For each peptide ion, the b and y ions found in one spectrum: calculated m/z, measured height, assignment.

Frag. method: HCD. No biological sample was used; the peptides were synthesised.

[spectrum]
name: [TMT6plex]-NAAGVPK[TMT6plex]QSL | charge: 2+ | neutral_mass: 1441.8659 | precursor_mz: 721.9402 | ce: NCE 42
m/z;int;assignment
132.102;2;y1
344.213;59;b1
347.193;2;y3
415.250;41;b2
486.287;34;b3
543.309;100;b4
548.848;14;b7^2
612.877;10;b8^2
642.377;66;b5
656.393;5;b9^2
704.450;7;y4
801.503;86;y5
900.572;4;y6
957.593;8;y7
1028.630;5;y8
1099.667;4;y9

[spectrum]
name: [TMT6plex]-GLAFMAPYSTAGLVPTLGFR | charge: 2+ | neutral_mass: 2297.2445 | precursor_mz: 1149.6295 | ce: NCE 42
m/z;int;assignment
175.119;18;y1
287.192;49;b1
322.187;2;y2
379.209;5;y3
400.276;73;b2
471.313;100;b3
492.293;6;y4
593.341;1;y5
618.381;94;b4
690.393;21;y6
749.422;47;b5
789.462;7;y7
820.459;34;b6
902.546;1;y8
959.567;6;y9
1030.604;5;y10
1080.575;3;b8
1131.652;3;y11
1167.607;2;b9
1218.684;4;y12
1381.747;2;y13
1396.713;2;b12
1478.800;12;y14
1549.837;5;y15
1680.878;2;y16

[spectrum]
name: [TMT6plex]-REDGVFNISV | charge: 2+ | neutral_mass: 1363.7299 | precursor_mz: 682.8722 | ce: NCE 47
m/z;int;assignment
118.086;38;y1
205.118;65;y2
386.271;43;b1
393.719;76;b5^2
467.253;68;b6^2
515.314;16;b2
524.275;100;b7^2
630.341;92;b3
687.362;54;b4
786.431;46;b5
933.499;22;b6
1047.542;46;b7

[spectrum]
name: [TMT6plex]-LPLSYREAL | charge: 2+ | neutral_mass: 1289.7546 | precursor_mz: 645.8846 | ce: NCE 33
m/z;int;assignment
132.102;4;y1
203.139;5;y2
343.254;100;b1
440.307;2;b2
474.761;3;y8^2
480.297;13;b6^2
488.283;2;y4
544.819;9;b7^2
553.391;8;b3
580.337;8;b8^2
640.423;12;b4
651.346;2;y5
738.378;4;y6
803.486;4;b5
851.462;2;y7
948.515;69;y8

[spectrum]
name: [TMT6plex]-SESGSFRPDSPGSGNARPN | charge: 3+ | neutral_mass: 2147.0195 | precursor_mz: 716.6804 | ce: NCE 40
m/z;int;assignment
133.061;3;y1
230.114;34;y2
317.202;10;b1
386.215;2;y3
435.215;4;y9^2
446.245;12;b2
457.252;3;y4
490.754;24;b7^2
533.277;7;b3
539.280;2;b8^2
590.298;14;b4
596.793;98;b9^2
628.316;4;y6
640.309;25;b10^2
677.330;34;b5
715.348;4;y7
717.347;100;b12^2
760.863;4;b13^2
772.370;10;y8
789.373;13;b14^2
808.382;3;y16^2
824.399;14;b6
846.395;16;b15^2
851.898;4;y17^2
869.422;22;y9
881.913;9;b16^2
956.454;38;y10
1071.481;3;y11
1168.534;12;y12
1192.580;2;b9

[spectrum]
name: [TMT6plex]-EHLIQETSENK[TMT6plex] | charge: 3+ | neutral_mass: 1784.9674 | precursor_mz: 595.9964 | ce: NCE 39
m/z;int;assignment
248.639;21;b2^2
305.182;43;b3^2
359.213;19;b1
361.724;16;b4^2
376.276;27;y1
425.753;31;b5^2
490.319;38;y2
496.272;100;b2
540.798;1;b7^2
609.356;62;b3
619.361;17;y3
706.393;25;y4
722.440;27;b4
807.441;15;y5
850.498;4;b5
936.484;7;y6
979.541;2;b6
1064.542;3;y7

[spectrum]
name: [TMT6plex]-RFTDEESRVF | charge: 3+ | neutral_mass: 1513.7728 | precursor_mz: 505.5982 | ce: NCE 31
m/z;int;assignment
166.086;25;y1
193.639;7;b1^2
265.155;7;y2
375.211;100;b4^2
421.256;3;y3
439.732;17;b5^2
504.253;38;b6^2
508.288;46;y4
547.769;11;b7^2
637.330;33;y5
766.373;70;y6
881.400;16;y7
982.448;4;y8
1129.516;5;y9